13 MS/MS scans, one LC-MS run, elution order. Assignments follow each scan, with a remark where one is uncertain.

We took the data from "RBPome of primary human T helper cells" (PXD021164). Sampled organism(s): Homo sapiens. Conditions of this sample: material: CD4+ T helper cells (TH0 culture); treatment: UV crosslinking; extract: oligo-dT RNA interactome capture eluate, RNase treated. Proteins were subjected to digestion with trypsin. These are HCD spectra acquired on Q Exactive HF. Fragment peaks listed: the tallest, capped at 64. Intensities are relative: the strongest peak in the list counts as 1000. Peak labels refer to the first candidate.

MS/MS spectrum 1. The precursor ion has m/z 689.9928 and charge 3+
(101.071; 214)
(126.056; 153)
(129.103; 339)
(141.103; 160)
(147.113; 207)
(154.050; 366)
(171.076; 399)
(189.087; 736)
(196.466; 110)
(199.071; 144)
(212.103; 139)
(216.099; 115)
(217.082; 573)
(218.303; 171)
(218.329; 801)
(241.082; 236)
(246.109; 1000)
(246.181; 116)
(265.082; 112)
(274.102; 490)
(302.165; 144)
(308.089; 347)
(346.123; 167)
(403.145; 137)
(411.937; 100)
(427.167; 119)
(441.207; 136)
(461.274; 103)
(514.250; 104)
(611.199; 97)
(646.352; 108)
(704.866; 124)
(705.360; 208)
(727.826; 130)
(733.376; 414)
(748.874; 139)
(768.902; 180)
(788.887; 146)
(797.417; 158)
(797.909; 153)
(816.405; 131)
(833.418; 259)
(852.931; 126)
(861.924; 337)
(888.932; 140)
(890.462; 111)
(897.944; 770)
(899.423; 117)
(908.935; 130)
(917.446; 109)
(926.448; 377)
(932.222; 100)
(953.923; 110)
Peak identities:
y1 +K: 147.113
y2 +V: 246.181
y4 +TN: 461.274
y7 +KDE[Carbamidomethyl]: 890.462
y11(2+): 646.352
y13(2+) +SS: 733.376
y14(2+) +Q: 797.417
y15(2+) +E: 861.924
y16(2+) +E: 926.448
b2 +SE: 217.082
b3 +E: 346.123
y1-18: 129.103
y14-17(2+): 788.887
y15-18(2+): 852.931
y16-18(2+): 917.446
b2-18: 199.071
a2: 189.087
int. DE[Carbamidomethyl]T: 403.145
imm. Q: 101.071
Top hit: SEEEQSSSSVKKDE[Carbamidomethyl]TNVK
Estimated probability: 0.30
Lower-ranked matches: SEEEQSSSSVKKD[Carbamidomethyl]ETNVK (confidence 0.30); SEEEQSSSSVKK[Carbamidomethyl]DETNVK (confidence 0.05)
Same sequence; the site is what is uncertain.

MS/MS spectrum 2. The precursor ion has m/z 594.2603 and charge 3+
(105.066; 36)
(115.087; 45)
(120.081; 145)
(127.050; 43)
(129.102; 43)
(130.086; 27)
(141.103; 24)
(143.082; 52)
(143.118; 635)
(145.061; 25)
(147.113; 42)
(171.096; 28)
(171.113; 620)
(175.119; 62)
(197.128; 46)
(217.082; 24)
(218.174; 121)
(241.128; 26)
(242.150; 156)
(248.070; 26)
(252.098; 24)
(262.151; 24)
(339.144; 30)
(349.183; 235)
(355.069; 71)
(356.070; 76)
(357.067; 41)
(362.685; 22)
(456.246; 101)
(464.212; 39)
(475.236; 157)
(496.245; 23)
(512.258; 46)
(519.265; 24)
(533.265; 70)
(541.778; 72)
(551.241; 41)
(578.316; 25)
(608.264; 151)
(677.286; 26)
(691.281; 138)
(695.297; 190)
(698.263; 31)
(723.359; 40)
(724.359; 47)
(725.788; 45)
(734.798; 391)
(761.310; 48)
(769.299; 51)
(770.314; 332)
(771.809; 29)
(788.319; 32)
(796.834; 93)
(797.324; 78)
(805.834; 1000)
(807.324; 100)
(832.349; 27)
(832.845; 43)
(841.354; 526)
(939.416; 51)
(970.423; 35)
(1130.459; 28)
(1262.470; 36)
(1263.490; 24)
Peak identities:
y1 +R: 175.119
y2 +S: 262.151
y3 +S: 349.183
y4 +D: 464.212
y5 +S: 551.241
y6 +G: 608.264
y7 +S: 695.297
y10 +GAF: 970.423
y11 +C[Carbamidomethyl]: 1130.459
y13(2+) +GH[Carbamidomethyl]: 691.281
y14(2+) +S: 734.798
y15(2+) +A: 770.314
y16(2+) +A: 805.834
y17(2+) +A: 841.354
b2 +VA: 171.113
b3 +A: 242.150
b10: 939.416
y7-18: 677.286
y7-18(2+): 339.144
y14-18(2+): 725.788
y15-18(2+): 761.310
y16-18(2+): 796.834
y16-17(2+): 797.324
y17-18(2+): 832.349
y17-17(2+): 832.845
a2: 143.118
int. AA-28: 115.087
int. SG-18: 127.050
int. AA: 143.082
int. SG: 145.061
imm. F: 120.081
Top hit: VAAASGH[Carbamidomethyl]C[Carbamidomethyl]GAFSGSDSSR
Estimated probability: 0.70
Lower-ranked matches: nothing close

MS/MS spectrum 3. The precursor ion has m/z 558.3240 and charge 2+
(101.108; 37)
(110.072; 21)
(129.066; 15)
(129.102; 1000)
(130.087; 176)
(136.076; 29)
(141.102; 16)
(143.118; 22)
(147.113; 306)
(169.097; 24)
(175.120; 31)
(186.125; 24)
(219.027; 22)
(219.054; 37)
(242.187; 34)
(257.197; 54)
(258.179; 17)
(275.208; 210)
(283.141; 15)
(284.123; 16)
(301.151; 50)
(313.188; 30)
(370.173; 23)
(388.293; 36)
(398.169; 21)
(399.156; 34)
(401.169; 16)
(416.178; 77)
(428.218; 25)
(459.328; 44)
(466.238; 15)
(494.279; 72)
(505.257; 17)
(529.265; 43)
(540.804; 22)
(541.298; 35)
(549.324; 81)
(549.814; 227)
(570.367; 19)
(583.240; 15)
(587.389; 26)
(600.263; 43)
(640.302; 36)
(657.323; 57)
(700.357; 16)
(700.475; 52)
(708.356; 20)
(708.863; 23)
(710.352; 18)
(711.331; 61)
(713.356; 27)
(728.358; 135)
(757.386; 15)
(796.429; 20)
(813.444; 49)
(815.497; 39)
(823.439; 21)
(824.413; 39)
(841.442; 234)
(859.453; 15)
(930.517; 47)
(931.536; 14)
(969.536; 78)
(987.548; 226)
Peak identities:
y1 +K: 147.113
y2 +K: 275.208
y3 +L: 388.293
y4 +A: 459.328
y7 +IQD: 815.497
b3 +[Carbamidomethyl]-SGV: 301.151
b6 +IQD: 657.323
b7 +A: 728.358
b8 +L: 841.442
b9 +K: 969.536
y1-18: 129.102
y1-17: 130.087
y2-18: 257.197
y2-17: 258.179
b3-18: 283.141
b7-18: 710.352
b7-17: 711.331
b8-18: 823.439
b8-17: 824.413
a8: 813.444
precursor-18(2+): 549.324
precursor-17(2+): 549.814
int. LK: 242.187
imm. K: 101.108
Top hit: [Carbamidomethyl]-SGVIQDALKK
Estimated probability: 0.40
Lower-ranked matches: [Carbamidomethyl]-SGVIDQALKK (confidence 0.05)
The peaks leave doubt about the order of one residue pair.

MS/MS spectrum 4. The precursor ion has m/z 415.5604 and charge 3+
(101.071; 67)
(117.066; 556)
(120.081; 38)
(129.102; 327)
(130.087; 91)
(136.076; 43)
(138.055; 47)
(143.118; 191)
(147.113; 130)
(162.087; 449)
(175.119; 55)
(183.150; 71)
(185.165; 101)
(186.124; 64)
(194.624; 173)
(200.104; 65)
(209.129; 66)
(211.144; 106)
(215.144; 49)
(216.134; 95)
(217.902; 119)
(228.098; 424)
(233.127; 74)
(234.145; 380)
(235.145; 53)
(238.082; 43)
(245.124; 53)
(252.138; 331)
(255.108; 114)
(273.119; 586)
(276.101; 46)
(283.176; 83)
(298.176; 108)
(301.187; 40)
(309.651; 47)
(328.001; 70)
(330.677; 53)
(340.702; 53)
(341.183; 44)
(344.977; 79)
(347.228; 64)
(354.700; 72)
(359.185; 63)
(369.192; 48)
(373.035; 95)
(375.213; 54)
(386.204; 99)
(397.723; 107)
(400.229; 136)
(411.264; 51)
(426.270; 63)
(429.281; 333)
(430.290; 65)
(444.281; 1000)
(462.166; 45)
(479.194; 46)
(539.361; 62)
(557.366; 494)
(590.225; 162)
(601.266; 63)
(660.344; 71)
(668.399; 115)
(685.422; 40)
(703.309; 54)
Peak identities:
y1 +K: 147.113
y4 +PGK: 429.281
y4(2+): 215.144
b2 +[Carbamidomethyl]-AM[Oxidation]: 276.101
b4 +GE: 462.166
b5 +Q: 590.225
b6 +L: 703.309
y1-18: 129.102
y1-17: 130.087
a1: 101.071
Top hit: [Carbamidomethyl]-AM[Oxidation]GEQLLPGKK
Estimated probability: 0.35
Lower-ranked matches: nothing close

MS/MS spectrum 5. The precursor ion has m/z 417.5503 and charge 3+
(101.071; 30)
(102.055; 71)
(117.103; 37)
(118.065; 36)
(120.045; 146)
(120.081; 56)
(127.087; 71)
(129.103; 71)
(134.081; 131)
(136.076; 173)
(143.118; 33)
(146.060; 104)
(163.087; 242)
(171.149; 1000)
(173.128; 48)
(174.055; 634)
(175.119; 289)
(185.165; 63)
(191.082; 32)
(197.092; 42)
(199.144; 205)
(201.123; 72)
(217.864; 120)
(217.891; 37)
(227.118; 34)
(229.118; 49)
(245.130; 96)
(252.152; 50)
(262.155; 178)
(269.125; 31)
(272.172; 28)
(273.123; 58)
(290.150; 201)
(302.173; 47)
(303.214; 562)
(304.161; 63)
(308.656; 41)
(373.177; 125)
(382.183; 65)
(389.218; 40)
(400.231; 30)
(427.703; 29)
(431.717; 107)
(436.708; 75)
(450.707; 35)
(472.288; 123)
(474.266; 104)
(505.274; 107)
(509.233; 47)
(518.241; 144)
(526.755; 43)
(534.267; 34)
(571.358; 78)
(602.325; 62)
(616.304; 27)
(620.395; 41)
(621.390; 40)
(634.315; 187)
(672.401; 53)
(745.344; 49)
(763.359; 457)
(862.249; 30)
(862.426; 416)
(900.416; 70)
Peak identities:
y1 +R: 175.119
y2 +K: 303.214
y4 +SD: 505.274
y5 +E: 634.315
y6 +E: 763.359
y6(2+): 382.183
y7 +V: 862.426
y7(2+): 431.717
y8(2+) +W[Trp->Kynurenin]: 526.755
b2 +VV: 199.144
b3 +W[Trp->Kynurenin]: 389.218
y3-18: 400.231
y5-18: 616.304
y5-18(2+): 308.656
y6-18: 745.344
y6-18(2+): 373.177
y8-17(2+): 518.241
a2: 171.149
int. VE-28: 201.123
int. VE: 229.118
int. VW[Trp->Kynurenin]-28: 262.155
int. VW[Trp->Kynurenin]: 290.150
imm. E: 102.055
Top hit: VVW[Trp->Kynurenin]VEESDKR
Estimated probability: 0.90
Lower-ranked matches: nothing close

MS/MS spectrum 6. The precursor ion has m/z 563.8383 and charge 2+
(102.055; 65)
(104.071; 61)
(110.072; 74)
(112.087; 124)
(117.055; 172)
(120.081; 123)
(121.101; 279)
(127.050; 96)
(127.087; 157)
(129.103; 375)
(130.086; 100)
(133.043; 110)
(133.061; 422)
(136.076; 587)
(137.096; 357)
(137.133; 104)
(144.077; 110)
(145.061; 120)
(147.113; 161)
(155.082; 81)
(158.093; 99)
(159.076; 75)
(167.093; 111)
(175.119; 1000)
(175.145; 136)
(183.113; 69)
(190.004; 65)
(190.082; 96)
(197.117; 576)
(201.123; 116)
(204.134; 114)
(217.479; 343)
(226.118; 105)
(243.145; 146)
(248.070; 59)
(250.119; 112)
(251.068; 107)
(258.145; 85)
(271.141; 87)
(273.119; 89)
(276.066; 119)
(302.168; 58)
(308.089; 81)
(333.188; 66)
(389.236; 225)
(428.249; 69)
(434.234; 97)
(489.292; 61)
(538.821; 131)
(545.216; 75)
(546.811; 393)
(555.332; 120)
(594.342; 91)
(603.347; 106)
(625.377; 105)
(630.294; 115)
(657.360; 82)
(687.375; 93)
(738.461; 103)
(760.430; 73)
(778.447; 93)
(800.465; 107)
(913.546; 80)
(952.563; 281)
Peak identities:
y1 +R: 175.119
y6: 687.375
y7 +L: 800.465
y8 +L: 913.546
b5: 625.377
b6 +I: 738.461
b8 +VD: 952.563
y1-17: 158.093
y2-17: 273.119
imm. R-17: 112.087
Top hit: [Carbamidomethyl]-RLLGQIVDR
Estimated probability: 0.80
Lower-ranked matches: nothing close

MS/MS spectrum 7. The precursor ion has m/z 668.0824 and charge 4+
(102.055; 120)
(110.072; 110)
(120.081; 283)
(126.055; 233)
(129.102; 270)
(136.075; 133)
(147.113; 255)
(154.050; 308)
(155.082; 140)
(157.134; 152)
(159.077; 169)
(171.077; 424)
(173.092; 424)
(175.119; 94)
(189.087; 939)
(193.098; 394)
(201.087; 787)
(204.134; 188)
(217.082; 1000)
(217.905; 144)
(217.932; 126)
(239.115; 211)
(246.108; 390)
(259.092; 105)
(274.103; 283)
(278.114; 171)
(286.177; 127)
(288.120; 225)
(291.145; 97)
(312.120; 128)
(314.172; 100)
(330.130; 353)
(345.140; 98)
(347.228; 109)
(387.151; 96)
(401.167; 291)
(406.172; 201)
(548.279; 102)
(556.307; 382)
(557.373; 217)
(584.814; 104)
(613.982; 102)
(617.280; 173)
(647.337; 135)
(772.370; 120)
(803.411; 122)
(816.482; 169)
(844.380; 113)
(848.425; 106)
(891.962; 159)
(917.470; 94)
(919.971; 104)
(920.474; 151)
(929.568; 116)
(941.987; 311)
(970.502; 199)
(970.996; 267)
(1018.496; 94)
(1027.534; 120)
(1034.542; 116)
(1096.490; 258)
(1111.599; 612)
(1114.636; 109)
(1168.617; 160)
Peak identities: no assignments
Top hit: not identified

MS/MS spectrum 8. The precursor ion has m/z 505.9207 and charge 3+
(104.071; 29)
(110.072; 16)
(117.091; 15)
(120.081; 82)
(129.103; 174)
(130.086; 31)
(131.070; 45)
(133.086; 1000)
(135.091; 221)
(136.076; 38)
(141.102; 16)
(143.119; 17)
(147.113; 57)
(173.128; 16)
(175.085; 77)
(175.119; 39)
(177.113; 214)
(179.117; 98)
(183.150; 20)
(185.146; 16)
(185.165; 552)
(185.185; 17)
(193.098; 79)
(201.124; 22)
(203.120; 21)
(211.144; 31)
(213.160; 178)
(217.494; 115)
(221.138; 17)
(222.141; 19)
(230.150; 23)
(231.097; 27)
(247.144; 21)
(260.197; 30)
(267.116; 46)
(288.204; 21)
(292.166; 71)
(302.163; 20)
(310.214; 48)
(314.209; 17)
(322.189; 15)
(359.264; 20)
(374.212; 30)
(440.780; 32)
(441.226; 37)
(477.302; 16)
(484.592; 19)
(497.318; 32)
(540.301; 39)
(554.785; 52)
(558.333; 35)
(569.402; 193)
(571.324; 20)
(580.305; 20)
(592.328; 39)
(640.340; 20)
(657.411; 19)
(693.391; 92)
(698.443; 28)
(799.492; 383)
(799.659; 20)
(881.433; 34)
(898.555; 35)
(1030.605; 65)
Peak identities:
y1 +K: 147.113
y4 +TTK: 477.302
y5 +D: 592.328
y7 +SW[Oxidation]: 881.433
y7(2+): 441.226
y10(2+) +GGL: 554.785
y1-18: 129.103
y1-17: 130.086
y4-18(2+): 230.150
b6-64: 571.324
a2: 267.116
imm. F: 120.081
Top hit: M[Oxidation]FIGGLSW[Oxidation]DTTKK
Estimated probability: 0.40
Lower-ranked matches: nothing close

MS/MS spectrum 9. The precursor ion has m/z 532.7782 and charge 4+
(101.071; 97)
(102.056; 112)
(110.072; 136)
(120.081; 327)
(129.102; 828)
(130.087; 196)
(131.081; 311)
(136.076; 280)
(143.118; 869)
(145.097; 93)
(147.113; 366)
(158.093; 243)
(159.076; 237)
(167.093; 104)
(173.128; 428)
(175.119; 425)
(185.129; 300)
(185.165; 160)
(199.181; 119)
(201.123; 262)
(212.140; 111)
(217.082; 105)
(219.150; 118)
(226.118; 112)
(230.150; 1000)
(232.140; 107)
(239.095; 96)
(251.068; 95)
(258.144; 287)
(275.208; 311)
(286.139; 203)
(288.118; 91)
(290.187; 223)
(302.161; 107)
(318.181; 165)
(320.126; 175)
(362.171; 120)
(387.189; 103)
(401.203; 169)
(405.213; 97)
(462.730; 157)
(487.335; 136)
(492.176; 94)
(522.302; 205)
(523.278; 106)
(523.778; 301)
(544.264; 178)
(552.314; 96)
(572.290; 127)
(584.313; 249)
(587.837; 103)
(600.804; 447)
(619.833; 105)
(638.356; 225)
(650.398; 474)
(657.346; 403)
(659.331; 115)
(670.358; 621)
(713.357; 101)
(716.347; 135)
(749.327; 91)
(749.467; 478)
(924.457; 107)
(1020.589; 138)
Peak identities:
y1 +K: 147.113
y2 +K: 275.208
y5 +PD[Carbamidomethyl]D: 659.331
y7 +HQ: 924.457
y7(2+): 462.730
y8(2+) +Y: 544.264
y9(2+) +L: 600.804
y10(2+) +I: 657.346
b2 +VT: 201.123
b4 +EG: 387.189
b7 +LTD: 716.347
y1-18: 129.102
y1-17: 130.087
a2: 173.128
int. TEG: 288.118
int. TEGL: 401.203
imm. Q: 101.071
imm. E: 102.056
imm. H: 110.072
imm. Y: 136.076
Top hit: VTEGLTDVILYHQPD[Carbamidomethyl]DKK
Estimated probability: 0.25
Lower-ranked matches: VTEGLTDVILYHQPDD[Carbamidomethyl]KK (confidence 0.25); VTEGLTDVILYH[Carbamidomethyl]QPDDKK (confidence 0.20)
Same sequence; the site is what is uncertain.

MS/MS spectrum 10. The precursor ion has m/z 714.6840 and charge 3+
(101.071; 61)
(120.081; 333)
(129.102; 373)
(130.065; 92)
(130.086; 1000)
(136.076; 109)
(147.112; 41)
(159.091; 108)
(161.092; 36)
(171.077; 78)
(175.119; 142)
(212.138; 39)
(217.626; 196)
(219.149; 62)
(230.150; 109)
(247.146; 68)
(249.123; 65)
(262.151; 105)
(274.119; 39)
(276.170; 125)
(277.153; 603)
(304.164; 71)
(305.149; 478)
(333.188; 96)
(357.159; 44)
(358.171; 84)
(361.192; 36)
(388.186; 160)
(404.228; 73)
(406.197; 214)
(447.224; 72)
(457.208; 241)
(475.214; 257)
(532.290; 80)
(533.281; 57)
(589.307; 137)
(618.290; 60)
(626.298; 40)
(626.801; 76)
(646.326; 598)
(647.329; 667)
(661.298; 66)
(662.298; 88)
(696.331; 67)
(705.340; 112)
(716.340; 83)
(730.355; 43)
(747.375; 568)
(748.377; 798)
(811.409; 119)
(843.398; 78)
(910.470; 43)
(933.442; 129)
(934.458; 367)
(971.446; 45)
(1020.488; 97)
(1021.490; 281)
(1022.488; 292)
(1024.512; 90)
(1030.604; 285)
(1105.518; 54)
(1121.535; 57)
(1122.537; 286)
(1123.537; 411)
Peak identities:
y1 +R: 175.119
y2 +E: 304.164
y5 +AD[Carbamidomethyl]A: 618.290
y6(2+) +P: 358.171
y7 +Q: 843.398
y8 +Q: 971.446
b7: 811.409
b8 +V: 910.470
b9 +N: 1024.512
b8-17(2+): 447.224
b12-18(2+): 705.340
imm. Q: 101.071
imm. F: 120.081
imm. Y: 136.076
Top hit: RSLGYAYVNFQQPAD[Carbamidomethyl]AER
Estimated probability: 0.30
Lower-ranked matches: RSLGYAYVNFQQPADAE[Carbamidomethyl]R (confidence 0.05)
Same sequence; the site is what is uncertain.

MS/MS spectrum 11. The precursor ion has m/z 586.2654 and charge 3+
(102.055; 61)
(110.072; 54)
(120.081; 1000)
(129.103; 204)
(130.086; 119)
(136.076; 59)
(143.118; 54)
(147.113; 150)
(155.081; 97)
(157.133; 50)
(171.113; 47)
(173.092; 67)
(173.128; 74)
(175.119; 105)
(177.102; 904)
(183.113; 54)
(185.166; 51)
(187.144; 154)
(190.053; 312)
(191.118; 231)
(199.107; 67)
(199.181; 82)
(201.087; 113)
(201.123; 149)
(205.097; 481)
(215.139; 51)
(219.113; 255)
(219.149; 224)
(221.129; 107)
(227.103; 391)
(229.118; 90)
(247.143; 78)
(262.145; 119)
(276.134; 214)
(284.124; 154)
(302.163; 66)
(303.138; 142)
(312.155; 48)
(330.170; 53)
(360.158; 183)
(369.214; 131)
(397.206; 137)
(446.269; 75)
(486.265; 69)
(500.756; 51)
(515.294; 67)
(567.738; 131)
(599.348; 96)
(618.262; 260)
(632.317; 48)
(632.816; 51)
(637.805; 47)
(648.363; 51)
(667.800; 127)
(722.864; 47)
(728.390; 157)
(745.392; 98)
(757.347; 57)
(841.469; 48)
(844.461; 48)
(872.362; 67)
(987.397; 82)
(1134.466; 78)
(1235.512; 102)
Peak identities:
y1 +K: 147.113
y6: 757.347
y8 +DD: 987.397
y9 +F: 1134.466
y9(2+): 567.738
y10 +T: 1235.512
y10(2+): 618.262
y11(2+) +V: 667.800
b2 +GF: 205.097
b3 +A: 276.134
y1-18: 129.103
y1-17: 130.086
a2: 177.102
int. VT-28: 173.128
int. VT-18: 183.113
int. FA-28: 191.118
int. VT: 201.123
int. FA: 219.113
int. FV-28: 219.149
int. FV: 247.143
imm. H: 110.072
imm. F: 120.081
Top hit: GFAFVTFDDH[Carbamidomethyl]DSVDK
Estimated probability: 0.55
Lower-ranked matches: GFAFVTFDDHD[Carbamidomethyl]SVDK (confidence 0.15)
Same sequence; the site is what is uncertain.

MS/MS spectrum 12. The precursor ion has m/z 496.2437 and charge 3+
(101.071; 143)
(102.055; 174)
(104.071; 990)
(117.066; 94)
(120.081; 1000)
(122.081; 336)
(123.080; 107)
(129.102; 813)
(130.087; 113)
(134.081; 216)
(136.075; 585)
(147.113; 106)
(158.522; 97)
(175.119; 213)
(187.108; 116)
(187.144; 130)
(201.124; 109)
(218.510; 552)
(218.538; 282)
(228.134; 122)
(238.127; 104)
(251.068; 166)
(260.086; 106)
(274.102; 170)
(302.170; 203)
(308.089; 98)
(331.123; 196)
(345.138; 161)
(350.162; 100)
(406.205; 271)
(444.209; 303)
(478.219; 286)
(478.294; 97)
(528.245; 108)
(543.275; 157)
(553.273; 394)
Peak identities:
y1 +R: 175.119
y4 +SGS: 406.205
y5 +F: 553.273
b2 +SE[Carbamidomethyl]: 274.102
b3 +A: 345.138
b4 +V: 444.209
b5 +V: 543.275
imm. E: 102.055
imm. F: 120.081
imm. Y: 136.075
Top hit: SE[Carbamidomethyl]AVVEYVFSGSR
Estimated probability: 0.35
Lower-ranked matches: [Carbamidomethyl]-SEAVVEYVFSGSR (confidence 0.35)
Same sequence; the site is what is uncertain.

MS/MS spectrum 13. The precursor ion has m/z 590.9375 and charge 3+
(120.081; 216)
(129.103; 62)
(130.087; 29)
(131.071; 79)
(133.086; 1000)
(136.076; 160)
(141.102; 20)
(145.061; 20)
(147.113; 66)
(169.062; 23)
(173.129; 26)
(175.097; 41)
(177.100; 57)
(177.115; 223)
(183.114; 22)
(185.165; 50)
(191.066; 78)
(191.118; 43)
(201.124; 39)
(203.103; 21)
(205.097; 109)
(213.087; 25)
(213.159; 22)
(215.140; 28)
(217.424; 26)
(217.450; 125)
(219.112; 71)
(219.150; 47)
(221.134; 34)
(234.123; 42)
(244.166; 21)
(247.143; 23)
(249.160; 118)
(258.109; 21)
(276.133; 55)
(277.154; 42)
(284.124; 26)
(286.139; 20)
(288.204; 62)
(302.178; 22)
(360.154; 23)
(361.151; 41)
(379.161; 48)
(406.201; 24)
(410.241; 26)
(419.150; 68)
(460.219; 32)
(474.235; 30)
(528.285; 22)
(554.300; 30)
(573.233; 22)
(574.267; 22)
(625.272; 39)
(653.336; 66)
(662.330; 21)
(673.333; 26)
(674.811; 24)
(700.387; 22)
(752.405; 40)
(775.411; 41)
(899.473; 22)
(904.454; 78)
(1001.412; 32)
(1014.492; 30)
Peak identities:
y1 +K: 147.113
y8: 1001.412
y10(2+) +TF: 625.272
y11(2+) +V: 674.811
b2 +GF: 205.097
b3 +A: 276.133
y1-18: 129.103
y1-17: 130.087
a2: 177.100
imm. F: 120.081
Top hit: GFAFVTFDDH[Carbamidomethyl]DTVDK
Estimated probability: 0.20
Lower-ranked matches: GFAFVTFDDHDTVD[Carbamidomethyl]K (confidence 0.05); GFAFVTFDDHD[Carbamidomethyl]TVDK (confidence 0.05)
Same sequence; the site is what is uncertain.